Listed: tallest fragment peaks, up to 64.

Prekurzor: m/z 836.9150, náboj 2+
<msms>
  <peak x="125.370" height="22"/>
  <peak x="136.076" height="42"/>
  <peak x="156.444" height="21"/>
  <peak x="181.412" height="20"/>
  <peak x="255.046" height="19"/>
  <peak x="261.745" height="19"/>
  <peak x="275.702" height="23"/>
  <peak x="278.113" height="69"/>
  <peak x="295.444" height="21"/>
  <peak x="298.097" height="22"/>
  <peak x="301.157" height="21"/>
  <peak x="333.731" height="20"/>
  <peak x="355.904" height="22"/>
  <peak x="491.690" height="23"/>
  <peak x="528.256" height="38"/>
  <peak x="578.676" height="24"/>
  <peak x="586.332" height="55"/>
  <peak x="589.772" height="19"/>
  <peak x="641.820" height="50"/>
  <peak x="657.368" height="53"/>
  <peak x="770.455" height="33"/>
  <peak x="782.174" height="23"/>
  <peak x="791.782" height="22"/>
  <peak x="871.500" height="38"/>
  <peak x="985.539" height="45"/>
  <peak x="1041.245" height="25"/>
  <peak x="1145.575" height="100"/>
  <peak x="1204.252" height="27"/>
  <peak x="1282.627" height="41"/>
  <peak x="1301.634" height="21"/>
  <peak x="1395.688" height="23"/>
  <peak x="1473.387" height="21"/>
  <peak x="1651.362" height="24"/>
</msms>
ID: YNIHC[Carbamidomethyl]NTIAPVAGSR, 99%
Monoisotopic mass: 1671.8151 Da
Error: +0.2 ppm
Source protein: Peroxisomal multifunctional enzyme type 2 (hsd17b4, A0A8C4I4R0)
Protein's organism: Dicentrarchus labrax
Neutral mass: 1671.815 Da
Annotation: 586.332 is y6; 657.368 is y7; 770.455 is y8; 871.500 is y9; 985.539 is y10; 1145.575 is y11; 1282.627 is y12; 641.820 is y12²⁺; 278.113 is b2; 528.256 is b4; 298.097 is int(HC[Carbamidomethyl]); 136.076 is imm. Y

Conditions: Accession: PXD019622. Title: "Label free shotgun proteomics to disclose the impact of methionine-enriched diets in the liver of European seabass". This sample is of Dicentrarchus labrax origin. Recorded for this sample: material: liver; time: 85 days of feeding. The enzyme used for digestion was trypsin. MS instrument: Q Exactive.